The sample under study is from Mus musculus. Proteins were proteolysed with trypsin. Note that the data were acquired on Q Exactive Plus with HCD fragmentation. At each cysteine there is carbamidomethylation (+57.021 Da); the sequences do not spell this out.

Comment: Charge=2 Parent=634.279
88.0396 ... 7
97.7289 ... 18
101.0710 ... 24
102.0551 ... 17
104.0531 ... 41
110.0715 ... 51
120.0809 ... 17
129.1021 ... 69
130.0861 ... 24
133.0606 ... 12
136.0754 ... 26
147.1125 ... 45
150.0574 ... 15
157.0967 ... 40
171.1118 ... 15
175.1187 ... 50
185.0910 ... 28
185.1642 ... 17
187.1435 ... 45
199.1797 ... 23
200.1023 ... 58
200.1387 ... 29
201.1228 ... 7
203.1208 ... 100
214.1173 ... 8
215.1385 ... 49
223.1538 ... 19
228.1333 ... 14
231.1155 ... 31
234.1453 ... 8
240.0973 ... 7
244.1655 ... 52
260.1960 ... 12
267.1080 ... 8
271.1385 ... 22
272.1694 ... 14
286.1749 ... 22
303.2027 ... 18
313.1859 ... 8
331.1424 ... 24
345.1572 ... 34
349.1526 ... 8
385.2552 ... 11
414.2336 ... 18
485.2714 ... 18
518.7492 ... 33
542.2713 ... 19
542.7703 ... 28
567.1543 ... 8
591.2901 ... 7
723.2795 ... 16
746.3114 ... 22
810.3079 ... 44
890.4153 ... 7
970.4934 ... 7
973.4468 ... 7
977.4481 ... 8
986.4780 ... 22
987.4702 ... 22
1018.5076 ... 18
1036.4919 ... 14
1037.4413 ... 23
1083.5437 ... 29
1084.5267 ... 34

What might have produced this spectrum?
MVNLSGCM[+15.9949]DPK (almost certain, 99%)

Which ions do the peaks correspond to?
147.11 [y1] | 244.17 [y2] | 723.28 [y6] | 810.31 [y7] | 1037.44 [y9] | 231.12 [b2] | 345.16 [b3] | 129.10 [y1-H2O] | 130.09 [y1-NH3] | 746.31 [y7-CH4SO] | 203.12 [a2] | 414.23 [internal-VNLS] | 88.04 [imm D] | 104.05 [imm M]